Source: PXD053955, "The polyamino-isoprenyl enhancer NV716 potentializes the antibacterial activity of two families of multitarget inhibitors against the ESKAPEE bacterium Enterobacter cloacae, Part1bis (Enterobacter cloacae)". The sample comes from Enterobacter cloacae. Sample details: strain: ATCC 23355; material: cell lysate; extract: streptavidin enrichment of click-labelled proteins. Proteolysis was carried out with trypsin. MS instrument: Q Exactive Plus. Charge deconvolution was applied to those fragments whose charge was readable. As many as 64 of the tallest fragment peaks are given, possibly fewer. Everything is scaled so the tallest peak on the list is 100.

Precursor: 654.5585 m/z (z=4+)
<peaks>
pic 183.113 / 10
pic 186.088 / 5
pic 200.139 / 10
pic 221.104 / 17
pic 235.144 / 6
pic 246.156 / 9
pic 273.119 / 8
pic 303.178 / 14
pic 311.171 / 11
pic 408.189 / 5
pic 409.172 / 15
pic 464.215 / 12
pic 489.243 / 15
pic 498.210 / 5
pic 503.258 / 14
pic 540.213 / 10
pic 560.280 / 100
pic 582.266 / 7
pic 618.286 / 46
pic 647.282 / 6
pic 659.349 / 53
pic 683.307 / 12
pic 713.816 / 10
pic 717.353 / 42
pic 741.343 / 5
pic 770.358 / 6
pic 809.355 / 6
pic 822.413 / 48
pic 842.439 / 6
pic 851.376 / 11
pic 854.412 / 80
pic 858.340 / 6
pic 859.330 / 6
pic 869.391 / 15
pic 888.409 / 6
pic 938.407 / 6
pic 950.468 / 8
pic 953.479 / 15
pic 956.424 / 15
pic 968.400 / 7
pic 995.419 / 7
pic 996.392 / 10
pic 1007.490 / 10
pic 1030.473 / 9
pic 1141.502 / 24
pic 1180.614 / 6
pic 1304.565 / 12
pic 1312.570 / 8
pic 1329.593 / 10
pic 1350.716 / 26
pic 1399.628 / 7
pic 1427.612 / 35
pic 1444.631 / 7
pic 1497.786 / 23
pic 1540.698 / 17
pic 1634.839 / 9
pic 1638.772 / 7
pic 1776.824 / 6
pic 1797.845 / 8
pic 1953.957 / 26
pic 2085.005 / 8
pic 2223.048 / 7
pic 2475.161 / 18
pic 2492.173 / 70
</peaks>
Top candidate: (cam)-QVMDMFGDHFGLNIVHVEGEQR [0.70]; or QVM(cam)DMFGDHFGLNIVHVEGEQR [0.05]; or another sequence or form [0.25]
These differ only in where the modification sits.
Observed mass: 2614.205 Da
Ions assigned (top candidate):
<peaks>
pic 183.113 / 10 "?"
pic 186.088 / 5 "b1"
pic 200.139 / 10 "?"
pic 221.104 / 17 "?"
pic 235.144 / 6 "?"
pic 246.156 / 9 "?"
pic 273.119 / 8 "?"
pic 303.178 / 14 "y2"
pic 311.171 / 11 "?"
pic 408.189 / 5 "?"
pic 409.172 / 15 "?"
pic 464.215 / 12 "?"
pic 489.243 / 15 "y4"
pic 498.210 / 5 "?"
pic 503.258 / 14 "?"
pic 540.213 / 10 "?"
pic 560.280 / 100 "?"
pic 582.266 / 7 "?"
pic 618.286 / 46 "y5"
pic 647.282 / 6 "?"
pic 659.349 / 53 "?"
pic 683.307 / 12 "?"
pic 713.816 / 10 "?"
pic 717.353 / 42 "y6"
pic 741.343 / 5 "?"
pic 770.358 / 6 "?"
pic 809.355 / 6 "?"
pic 822.413 / 48 "?"
pic 842.439 / 6 "?"
pic 851.376 / 11 "?"
pic 854.412 / 80 "y7"
pic 858.340 / 6 "?"
pic 859.330 / 6 "?"
pic 869.391 / 15 "?"
pic 888.409 / 6 "?"
pic 938.407 / 6 "?"
pic 950.468 / 8 "?"
pic 953.479 / 15 "y8"
pic 956.424 / 15 "?"
pic 968.400 / 7 "?"
pic 995.419 / 7 "?"
pic 996.392 / 10 "?"
pic 1007.490 / 10 "?"
pic 1030.473 / 9 "?"
pic 1141.502 / 24 "?"
pic 1180.614 / 6 "y10"
pic 1304.565 / 12 "?"
pic 1312.570 / 8 "?"
pic 1329.593 / 10 "?"
pic 1350.716 / 26 "y12"
pic 1399.628 / 7 "?"
pic 1427.612 / 35 "?"
pic 1444.631 / 7 "?"
pic 1497.786 / 23 "y13"
pic 1540.698 / 17 "?"
pic 1634.839 / 9 "y14"
pic 1638.772 / 7 "?"
pic 1776.824 / 6 "?"
pic 1797.845 / 8 "?"
pic 1953.957 / 26 "y17"
pic 2085.005 / 8 "y18"
pic 2223.048 / 7 "?"
pic 2475.161 / 18 "?"
pic 2492.173 / 70 "?"
</peaks>